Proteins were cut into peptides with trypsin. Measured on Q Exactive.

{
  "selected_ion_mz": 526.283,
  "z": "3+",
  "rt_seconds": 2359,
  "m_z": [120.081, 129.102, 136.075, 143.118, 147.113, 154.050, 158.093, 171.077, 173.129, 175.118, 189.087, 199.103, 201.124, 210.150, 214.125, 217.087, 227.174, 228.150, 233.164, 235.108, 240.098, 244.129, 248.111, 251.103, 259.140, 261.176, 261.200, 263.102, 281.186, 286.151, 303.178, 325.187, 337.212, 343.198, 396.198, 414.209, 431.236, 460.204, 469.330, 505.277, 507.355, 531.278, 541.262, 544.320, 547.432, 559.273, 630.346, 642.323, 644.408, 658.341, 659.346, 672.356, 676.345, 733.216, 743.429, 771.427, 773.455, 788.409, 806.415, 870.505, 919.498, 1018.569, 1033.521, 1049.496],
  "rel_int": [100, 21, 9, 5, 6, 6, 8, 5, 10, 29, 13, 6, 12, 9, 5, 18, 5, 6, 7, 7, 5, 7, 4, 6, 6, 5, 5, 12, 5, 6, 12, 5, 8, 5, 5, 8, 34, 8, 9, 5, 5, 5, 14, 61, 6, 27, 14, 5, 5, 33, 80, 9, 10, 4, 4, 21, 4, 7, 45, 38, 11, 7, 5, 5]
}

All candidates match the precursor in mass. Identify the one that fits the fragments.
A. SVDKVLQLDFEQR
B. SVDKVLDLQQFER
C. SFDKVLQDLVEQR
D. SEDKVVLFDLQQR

D, namely SEDKVVLFDLQQR. b and y ions that find a matching peak: 2 for A, 2 for B, 4 for C and 13 for D.

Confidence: almost certain
Peak identities: 175.118 (y1); 303.178 (y2); 431.236 (y3); 544.320 (y4); 659.346 (y5); 806.415 (y6); 919.498 (y7); 1018.569 (y8); 460.204 (b4); 559.273 (b5); 658.341 (b6); 771.427 (b7); 1033.521 (b9); 158.093 (y1-NH3); 286.151 (y2-NH3); 414.209 (y3-NH3); 642.323 (y5-NH3); 788.409 (y6-H2O); 541.262 (b5-H2O); 189.087 (a2); 531.278 (a5); 630.346 (a6); 743.429 (a7); 235.108 (internal FD-CO); 244.129 (internal DK); 263.102 (internal FD); 343.198 (internal DKV); 120.081 (immonium F)